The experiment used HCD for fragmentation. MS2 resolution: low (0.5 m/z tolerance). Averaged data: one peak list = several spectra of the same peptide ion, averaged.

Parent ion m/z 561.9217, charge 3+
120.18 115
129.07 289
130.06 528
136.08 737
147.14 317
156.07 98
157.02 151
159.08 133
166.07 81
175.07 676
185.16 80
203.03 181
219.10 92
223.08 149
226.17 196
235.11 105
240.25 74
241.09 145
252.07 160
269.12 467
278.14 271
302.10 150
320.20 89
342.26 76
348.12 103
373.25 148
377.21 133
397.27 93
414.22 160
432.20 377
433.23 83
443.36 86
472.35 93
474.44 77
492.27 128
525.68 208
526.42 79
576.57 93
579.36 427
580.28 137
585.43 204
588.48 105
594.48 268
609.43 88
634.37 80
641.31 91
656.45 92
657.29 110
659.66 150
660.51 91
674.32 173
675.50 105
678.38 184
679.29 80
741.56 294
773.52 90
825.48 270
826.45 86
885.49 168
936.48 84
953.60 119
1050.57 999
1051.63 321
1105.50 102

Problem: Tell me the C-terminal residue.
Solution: Lysine, written K.

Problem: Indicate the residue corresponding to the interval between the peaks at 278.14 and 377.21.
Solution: The step is 99.07; valine (V) has residue mass 99.07 and matches it.

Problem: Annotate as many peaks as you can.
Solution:
mz,ion
120.18,imm(F)
130.06,y1-NH3
136.08,imm(Y)
147.14,y1
175.07,a2
185.16,b2-H2O
203.03,b2
278.14,y2
348.12,b3-H2O
377.21,y3
474.44,y4-H2O
492.27,y4
525.68,y9++
579.36,y5
580.28,y5 M+1
585.43,y10-H2O++
594.48,y10++
634.37,b5
678.38,y6
679.29,y6 M+1
741.56,y12++
825.48,y7
826.45,y7 M+1
936.48,y8-NH3
953.60,y8
1050.57,y9
1051.63,y9 M+1
1105.50,b9

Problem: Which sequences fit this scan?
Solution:
1. DSYMHPQFVSDVMK	very high